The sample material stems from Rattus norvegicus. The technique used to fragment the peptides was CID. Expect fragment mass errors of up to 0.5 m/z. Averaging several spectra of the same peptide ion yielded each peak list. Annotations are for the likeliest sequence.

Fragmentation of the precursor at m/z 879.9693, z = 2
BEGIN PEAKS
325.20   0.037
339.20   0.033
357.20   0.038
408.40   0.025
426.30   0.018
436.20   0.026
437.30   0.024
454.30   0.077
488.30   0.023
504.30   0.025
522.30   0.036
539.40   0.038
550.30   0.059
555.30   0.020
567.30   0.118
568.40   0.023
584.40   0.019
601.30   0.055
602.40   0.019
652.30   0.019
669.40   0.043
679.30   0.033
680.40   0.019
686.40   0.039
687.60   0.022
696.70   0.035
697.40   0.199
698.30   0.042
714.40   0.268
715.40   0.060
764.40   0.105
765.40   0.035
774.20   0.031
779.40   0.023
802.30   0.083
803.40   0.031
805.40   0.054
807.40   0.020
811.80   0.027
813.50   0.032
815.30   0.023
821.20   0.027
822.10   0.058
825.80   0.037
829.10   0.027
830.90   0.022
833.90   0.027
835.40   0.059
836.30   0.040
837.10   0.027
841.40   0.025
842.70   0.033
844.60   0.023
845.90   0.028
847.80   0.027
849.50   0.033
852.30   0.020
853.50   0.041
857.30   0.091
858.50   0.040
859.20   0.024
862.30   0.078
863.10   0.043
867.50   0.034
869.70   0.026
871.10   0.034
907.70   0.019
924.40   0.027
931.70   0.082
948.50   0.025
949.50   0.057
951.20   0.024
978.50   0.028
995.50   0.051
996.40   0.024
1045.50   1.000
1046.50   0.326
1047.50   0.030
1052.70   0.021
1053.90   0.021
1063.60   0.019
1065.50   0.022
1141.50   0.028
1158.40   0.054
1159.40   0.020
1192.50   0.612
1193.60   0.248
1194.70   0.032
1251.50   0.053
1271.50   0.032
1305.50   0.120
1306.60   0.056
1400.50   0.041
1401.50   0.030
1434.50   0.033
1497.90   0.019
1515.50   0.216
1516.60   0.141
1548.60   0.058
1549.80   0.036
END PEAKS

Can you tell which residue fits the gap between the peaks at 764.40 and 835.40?
The interval measures 71.00 and matches alanine (A), residue mass 71.04.

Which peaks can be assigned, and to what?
[(488.30, "y4"), (601.30, "y5"), (764.40, "y6"), (835.40, "y7"), (948.50, "y8"), (1045.50, "y9"), (1192.50, "y10"), (1305.50, "y11"), (325.20, "b3"), (454.30, "b4"), (567.30, "b5"), (714.40, "b6"), (995.50, "b9"), (436.20, "b4-H2O"), (550.30, "b5-NH3"), (697.40, "b6-NH3"), (978.50, "b9-NH3"), (1141.50, "b10-NH3"), (539.40, "a5"), (686.40, "a6"), (568.40, "b5+i"), (602.40, "y5+i"), (698.30, "b6-NH3+i"), (715.40, "b6+i"), (765.40, "y6+i"), (836.30, "y7+i"), (996.40, "b9+i"), (1046.50, "y9+i"), (1193.60, "y10+i"), (1306.60, "y11+i")]

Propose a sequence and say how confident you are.
PLNELFPLAYIEDPK
Estimated probability: 99%

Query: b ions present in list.
b3, b4, b5, b6 and b9.